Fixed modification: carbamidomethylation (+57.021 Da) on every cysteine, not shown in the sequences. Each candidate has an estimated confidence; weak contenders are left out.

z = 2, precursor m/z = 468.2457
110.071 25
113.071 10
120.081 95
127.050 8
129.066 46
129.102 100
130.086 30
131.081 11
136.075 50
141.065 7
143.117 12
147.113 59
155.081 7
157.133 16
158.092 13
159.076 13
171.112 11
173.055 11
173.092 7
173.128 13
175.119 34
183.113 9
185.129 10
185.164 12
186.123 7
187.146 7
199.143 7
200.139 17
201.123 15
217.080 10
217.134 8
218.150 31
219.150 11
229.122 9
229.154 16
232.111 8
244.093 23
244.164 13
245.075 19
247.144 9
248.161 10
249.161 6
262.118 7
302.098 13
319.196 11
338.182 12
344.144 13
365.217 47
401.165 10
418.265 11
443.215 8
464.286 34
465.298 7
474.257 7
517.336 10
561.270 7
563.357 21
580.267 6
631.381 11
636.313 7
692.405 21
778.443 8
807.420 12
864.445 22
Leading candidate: AGDEVVFAK
Match probability: 0.99
PTMs: none
Chemical formula: C42H66N10O14
Precursor error: +0.9 ppm
Matched intensity: 52%
Bond coverage: 8 of 8
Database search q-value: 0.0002
Observed mass: 934.477 Da
Stretches of unproven order: none
Annotated peaks: 129.102 [y1-H2O], 120.081 [imm(F)], 147.113 [y1], 365.217 [y3], 129.066 [b2], 464.286 [y4], 218.150 [y2], 130.086 [y1-NH3], 244.093 [b3], 864.445 [y8], 563.357 [y5], 200.139 [y2-H2O], 201.123 [y2-NH3], 344.144 [internal-DEV], 302.098 [internal-GDE], 807.420 [y7], 401.165 [internal-GDEV], 443.215 [internal-DEVV]

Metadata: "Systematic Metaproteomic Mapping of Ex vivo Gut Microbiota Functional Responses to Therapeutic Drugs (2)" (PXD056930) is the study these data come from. The enzyme used for digestion was trypsin. Measured on Orbitrap Exploris 480 (HCD).